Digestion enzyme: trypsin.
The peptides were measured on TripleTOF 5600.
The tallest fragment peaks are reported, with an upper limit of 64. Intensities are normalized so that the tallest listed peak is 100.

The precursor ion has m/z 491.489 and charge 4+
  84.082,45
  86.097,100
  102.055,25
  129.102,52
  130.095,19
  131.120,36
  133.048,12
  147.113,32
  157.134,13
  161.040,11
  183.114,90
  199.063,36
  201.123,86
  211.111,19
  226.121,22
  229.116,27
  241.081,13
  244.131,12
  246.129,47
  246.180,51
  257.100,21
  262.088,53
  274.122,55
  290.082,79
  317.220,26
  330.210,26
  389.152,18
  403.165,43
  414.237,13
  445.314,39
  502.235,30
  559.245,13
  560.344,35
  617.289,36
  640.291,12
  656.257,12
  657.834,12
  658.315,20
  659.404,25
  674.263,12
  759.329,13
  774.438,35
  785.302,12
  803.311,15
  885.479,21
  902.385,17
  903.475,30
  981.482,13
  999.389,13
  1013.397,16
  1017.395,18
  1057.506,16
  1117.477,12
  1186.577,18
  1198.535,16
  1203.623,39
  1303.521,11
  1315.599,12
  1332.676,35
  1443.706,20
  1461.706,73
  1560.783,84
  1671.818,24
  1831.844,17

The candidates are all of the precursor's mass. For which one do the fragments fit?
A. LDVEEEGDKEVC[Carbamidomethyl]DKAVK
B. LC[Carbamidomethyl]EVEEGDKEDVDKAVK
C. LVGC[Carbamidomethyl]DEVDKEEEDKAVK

It is B, LC[Carbamidomethyl]EVEEGDKEDVDKAVK.

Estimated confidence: confident
Peak annotations: y1 +K at 147.113; y2 +V at 246.180; y3 +A at 317.220; y4 +K at 445.314; y5 +D at 560.344; y6 +V at 659.404; y6(2+) at 330.210; y7 +D at 774.438; y8 +E at 903.475; y11 +GDK at 1203.623; y12 +E at 1332.676; y13 +E at 1461.706; y14 +V at 1560.783; y16(3+) +C[Carbamidomethyl]E at 617.289; b2 +LC[Carbamidomethyl] at 274.122; b3 +E at 403.165; b4 +V at 502.235; y1-H2O at 129.102; y8-H2O at 885.479; y11-NH3 at 1186.577; y12-H2O(2+) at 657.834; y12-NH3(2+) at 658.315; y13-H2O at 1443.706; y15-H2O at 1671.818; y16-H2O at 1831.844; a2 at 246.129; internal DK at 244.131; internal C[Carbamidomethyl]E-CO at 262.088; internal C[Carbamidomethyl]E at 290.082; internal C[Carbamidomethyl]EV at 389.152; internal VDKA at 414.237; immonium K-NH3 at 84.082; immonium L/I at 86.097; immonium E at 102.055